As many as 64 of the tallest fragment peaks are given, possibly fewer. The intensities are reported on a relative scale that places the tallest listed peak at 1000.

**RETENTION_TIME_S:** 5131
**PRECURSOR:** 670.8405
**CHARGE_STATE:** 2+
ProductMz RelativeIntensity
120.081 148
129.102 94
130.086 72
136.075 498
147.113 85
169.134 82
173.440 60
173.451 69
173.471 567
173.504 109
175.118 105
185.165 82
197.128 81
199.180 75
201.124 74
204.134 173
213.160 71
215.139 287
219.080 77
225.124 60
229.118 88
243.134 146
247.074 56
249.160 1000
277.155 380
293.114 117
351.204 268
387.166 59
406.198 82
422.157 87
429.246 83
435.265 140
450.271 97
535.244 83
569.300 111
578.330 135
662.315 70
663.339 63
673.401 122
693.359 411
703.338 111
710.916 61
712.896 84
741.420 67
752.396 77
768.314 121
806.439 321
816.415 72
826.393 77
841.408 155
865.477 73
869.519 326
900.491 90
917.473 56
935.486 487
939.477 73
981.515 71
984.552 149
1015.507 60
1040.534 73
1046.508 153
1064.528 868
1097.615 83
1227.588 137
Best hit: LYEEIDQVFGK (confidence 99%)
Share of listed intensity explained: 62%
Cleavages seen: 10 of 10
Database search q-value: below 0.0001
Fragment assignments: 147.11 -> y1, 204.13 -> y2, 351.20 -> y3, 450.27 -> y4, 578.33 -> y5, 693.36 -> y6, 806.44 -> y7, 935.49 -> y8, 1064.53 -> y9, 1227.59 -> y10, 277.16 -> b2, 406.20 -> b3, 535.24 -> b4, 129.10 -> y1-H2O, 130.09 -> y1-NH3, 917.47 -> y8-H2O, 1046.51 -> y9-H2O, 249.16 -> a2, 201.12 -> internal ID-CO, 215.14 -> internal EI-CO, 225.12 -> internal EI-H2O, 229.12 -> internal ID, 243.13 -> internal EI, 293.11 -> internal YE, 422.16 -> internal YEE, 120.08 -> imm F, 136.08 -> imm Y

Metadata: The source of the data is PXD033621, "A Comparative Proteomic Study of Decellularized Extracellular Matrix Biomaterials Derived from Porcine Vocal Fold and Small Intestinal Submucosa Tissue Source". Organism(s): Sus scrofa. Recorded for this sample: material: vocal fold; treatment: decellularized. Enzymatic digestion was performed using trypsin. The instrument in this experiment was Orbitrap Fusion.